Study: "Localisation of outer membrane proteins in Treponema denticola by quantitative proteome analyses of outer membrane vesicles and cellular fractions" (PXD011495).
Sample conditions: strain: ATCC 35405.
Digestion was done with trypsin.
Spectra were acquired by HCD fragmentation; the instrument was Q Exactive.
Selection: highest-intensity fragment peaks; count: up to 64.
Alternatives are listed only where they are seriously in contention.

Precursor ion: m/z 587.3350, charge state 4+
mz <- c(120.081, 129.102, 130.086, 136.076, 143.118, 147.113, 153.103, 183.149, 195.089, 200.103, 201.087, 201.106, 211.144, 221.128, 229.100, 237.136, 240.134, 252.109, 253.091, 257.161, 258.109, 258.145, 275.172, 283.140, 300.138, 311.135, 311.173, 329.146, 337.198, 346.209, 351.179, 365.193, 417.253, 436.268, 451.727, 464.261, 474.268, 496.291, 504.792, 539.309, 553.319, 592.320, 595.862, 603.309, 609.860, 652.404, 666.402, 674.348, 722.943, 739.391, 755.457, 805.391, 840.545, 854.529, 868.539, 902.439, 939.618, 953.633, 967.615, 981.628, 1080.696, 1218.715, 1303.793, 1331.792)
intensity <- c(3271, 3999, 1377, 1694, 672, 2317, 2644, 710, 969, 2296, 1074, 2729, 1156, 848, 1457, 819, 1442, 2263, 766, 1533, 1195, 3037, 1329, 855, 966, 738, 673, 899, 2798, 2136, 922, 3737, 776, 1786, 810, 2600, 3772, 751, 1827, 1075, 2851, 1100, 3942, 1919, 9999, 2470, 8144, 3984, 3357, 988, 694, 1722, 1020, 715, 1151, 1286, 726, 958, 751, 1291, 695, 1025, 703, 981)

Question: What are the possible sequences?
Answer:
1. LGGHVQFIRPLILPMAEGAAQK (prob. 99%)

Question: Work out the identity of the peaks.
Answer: b11++ at 609.86 | b12++ at 666.40 | y1-H2O+ at 129.10 | y7+ at 674.35 | y5+ at 474.27 | b4+ at 365.19 | b13++ at 722.94 | imm(F) at 120.08 | y2-NH3+ at 258.15 | b10++ at 553.32 | a4+ at 337.20 | int PM-CO at 201.11 | b2-H2O+ at 153.10 | b5+ at 464.26 | y1+ at 147.11 | int AQ at 200.10 | int GGH at 252.11 | y3+ at 346.21 | y6+ at 603.31 | b9++ at 504.79 | a5+ at 436.27 | y8+ at 805.39 | y2-H2O+ at 257.16 | int PM at 229.10 | y1-NH3+ at 130.09 | y2+ at 275.17 | y9+ at 902.44 | int AEG at 258.11 | int PL at 211.14 | b6+ at 592.32 | int AE at 201.09 | b11+ at 1218.72 | b7+ at 739.39 | b12+ at 1331.79 | int GH at 195.09 | int PMA at 300.14 | int GGHV at 351.18 | int AEGA at 329.15 | int HV at 237.14 | y9++ at 451.73 | int PL-CO at 183.15 | a12+ at 1303.79 | a2+ at 143.12

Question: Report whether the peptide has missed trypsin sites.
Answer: No missed cleavages.

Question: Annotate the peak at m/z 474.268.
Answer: m/z 474.268: y5+, the last 5 residues (GAAQK), charge 1+.

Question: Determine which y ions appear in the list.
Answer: y1, y2, y3, y5, y6, y7, y8 and y9.